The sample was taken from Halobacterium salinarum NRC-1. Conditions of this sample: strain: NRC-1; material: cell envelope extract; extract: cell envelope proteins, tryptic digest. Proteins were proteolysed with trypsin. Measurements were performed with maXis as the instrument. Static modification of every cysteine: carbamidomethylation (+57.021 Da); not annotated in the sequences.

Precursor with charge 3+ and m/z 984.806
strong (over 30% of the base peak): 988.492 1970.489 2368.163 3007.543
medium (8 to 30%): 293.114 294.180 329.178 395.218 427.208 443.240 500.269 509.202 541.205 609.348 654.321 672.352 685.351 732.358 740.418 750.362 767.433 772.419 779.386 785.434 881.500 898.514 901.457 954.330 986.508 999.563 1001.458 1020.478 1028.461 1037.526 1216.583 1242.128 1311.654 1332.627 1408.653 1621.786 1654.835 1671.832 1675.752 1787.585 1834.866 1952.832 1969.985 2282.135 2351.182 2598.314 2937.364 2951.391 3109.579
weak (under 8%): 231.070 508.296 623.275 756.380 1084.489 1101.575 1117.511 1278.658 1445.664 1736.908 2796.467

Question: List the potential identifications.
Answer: TEITNLLITDYETNDDLSEYTLTFK 99%

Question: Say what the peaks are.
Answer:
294.180	y(2)
329.178	int(ITN)
672.352	b(6)
772.419	y(6)
785.434	b(7)
881.500	b(8)-NH3
898.514	b(8)
901.457	y(7)
988.492	y(8)
999.563	b(9)
1084.489	y(18)++
1101.575	y(9)
1445.664	y(12)
1621.786	b(14)
1675.752	y(14)

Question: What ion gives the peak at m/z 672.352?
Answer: Assignment for m/z 672.352: b(6), i.e. the first 6 residues (TEITNL), charge 1+.

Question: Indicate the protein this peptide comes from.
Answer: Dipeptide ABC transporter dipeptide-binding (dppA, Q9HMW9), residues 352 to 376; the same sequence is also encoded elsewhere (other genes: 1).

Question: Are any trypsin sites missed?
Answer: No site was missed.

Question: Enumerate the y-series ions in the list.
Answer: y2, y6, y7, y8, y9, y12, y14 and y18.